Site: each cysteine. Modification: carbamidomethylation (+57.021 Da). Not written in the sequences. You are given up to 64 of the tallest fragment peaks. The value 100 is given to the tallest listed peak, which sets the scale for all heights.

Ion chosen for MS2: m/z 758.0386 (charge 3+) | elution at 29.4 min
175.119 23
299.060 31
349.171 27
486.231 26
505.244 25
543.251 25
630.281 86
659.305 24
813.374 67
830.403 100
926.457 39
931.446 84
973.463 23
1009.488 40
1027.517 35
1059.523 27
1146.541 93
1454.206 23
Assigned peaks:
349.171,y3
486.231,y4
543.251,y5
630.281,y6
830.403,y8
931.446,y9
1146.541,y11
813.374,b9
926.457,b10
1027.517,b11
1009.488,b11-H2O
505.244,b11-H2O^2+
Proposed sequence: ASGDEKGPALTVSQTTVSGHSDK 99%
Elemental formula: C93H154N28O38 | Error: -1.7 ppm | Explained intensity: 81% | Bond coverage: 10 of 22 | Protein match: Dolichyl-diphosphooligosaccharide--protein glycosyltransferase subunit 1 (DPMN_005286, A0A9D4MRV9) | Protein positions: 87-109 | Species: Dreissena polymorpha | Neutral mass: 2271.094 Da | Order not shown by the fragments: A1-A9, S13-Q14, T16-V17, S21-K23

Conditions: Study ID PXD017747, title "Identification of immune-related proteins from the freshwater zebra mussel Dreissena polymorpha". The origin of the sample is Dreissena polymorpha. Peptides were produced with trypsin as the protease. Data acquired on Q Exactive HF.